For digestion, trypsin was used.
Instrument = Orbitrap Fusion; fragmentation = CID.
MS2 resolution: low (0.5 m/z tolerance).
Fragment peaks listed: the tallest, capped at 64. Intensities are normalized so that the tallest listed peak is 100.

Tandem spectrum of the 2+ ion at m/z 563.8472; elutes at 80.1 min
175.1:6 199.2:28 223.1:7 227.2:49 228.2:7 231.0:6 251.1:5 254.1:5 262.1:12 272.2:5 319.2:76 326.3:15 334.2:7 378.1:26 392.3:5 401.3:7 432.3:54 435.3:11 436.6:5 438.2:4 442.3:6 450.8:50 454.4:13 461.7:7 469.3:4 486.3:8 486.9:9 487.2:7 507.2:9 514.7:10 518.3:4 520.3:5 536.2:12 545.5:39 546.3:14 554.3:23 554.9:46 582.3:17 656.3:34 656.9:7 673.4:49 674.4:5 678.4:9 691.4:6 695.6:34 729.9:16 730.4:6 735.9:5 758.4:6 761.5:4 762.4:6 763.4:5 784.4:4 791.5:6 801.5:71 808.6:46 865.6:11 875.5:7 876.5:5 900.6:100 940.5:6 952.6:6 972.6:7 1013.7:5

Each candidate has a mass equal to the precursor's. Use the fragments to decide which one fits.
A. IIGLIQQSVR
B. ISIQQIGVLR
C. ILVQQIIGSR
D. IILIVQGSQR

Best fit: C

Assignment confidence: firm
Explained peaks: {"y(1)": 175.1, "y(2)": 262.1, "y(3)": 319.2, "y(4)": 432.3, "y(5)": 545.5, "y(6)": 673.4, "y(7)": 801.5, "y(7)^2": 401.3, "y(8)": 900.6, "y(8)^2": 450.8, "y(9)": 1013.7, "y(9)^2": 507.2, "b(2)": 227.2, "b(3)": 326.3, "b(4)": 454.4, "b(5)": 582.3, "b(6)": 695.6, "b(7)": 808.6, "b(8)": 865.6, "b(9)": 952.6, "y(7)-NH3": 784.4, "b(6)-NH3": 678.4, "b(7)-NH3": 791.5, "a(2)": 199.2, "p-H2O^2": 554.9, "y(5) iso1": 546.3, "y(6) iso1": 674.4}